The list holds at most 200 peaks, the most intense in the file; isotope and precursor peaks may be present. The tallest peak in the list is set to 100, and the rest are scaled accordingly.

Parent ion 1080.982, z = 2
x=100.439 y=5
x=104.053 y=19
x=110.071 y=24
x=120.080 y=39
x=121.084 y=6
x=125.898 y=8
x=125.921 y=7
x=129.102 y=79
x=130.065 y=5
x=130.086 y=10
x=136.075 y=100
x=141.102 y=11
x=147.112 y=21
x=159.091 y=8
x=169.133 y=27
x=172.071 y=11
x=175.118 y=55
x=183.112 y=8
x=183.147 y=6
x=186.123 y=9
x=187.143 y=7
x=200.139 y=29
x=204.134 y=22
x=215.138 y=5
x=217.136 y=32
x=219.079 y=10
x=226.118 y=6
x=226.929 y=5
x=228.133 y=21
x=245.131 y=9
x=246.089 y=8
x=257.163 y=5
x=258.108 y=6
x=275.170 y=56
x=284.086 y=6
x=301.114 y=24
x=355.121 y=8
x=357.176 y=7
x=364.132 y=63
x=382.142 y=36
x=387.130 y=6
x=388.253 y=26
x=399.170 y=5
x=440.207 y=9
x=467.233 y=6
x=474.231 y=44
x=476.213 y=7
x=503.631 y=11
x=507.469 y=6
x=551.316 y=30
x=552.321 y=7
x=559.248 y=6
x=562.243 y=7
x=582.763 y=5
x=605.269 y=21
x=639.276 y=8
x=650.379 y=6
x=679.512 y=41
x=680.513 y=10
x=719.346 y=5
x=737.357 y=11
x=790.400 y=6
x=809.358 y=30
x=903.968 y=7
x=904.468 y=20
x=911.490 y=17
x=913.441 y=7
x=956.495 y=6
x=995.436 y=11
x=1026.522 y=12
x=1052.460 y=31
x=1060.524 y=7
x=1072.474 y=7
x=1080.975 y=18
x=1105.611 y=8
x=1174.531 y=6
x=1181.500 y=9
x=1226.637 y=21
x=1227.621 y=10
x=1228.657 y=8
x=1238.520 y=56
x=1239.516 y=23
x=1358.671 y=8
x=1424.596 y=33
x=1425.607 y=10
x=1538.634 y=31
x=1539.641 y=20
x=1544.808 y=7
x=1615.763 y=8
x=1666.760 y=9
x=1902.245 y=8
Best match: MSYLKNWGEGWGFMPSDR (0.99)
PTMs: none; Elemental formula: C98H137N25O27S2; Intensity explained: 45%; Bond coverage: 12 of 17; Precursor neutral mass: 2159.949 Da
Assigned peaks: 104.05 imm(M), 120.08 imm(F), 121.08 imm(F) 13C, 136.08 imm(Y), 159.09 imm(W), 175.12 y1, 219.08 b2, 364.13 b3-H2O, 382.14 b3, 474.23 y4, 605.27 y5, 719.35 b6-H2O, 737.36 b6, 809.36 y7, 995.44 y8, 1052.46 y9, 1072.47 prec-NH3++, 1080.98 prec++, 1181.50 y10, 1238.52 y11, 1239.52 y11 13C, 1424.60 y12, 1425.61 y12 13C, 1538.63 y13, 1539.64 y13 13C

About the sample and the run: Organisms in this study: Mycobacterium tuberculosis and Homo sapiens. Proteins digested by filter-aided sample preparation (FASP) with trypsin; shotgun LC-MS/MS on an Ultimate 3000 nano-LC coupled to a Q Exactive mass spectrometer, data-dependent acquisition. For digestion, trypsin was used. MS2 spectra: HCD, acquired on Q Exactive.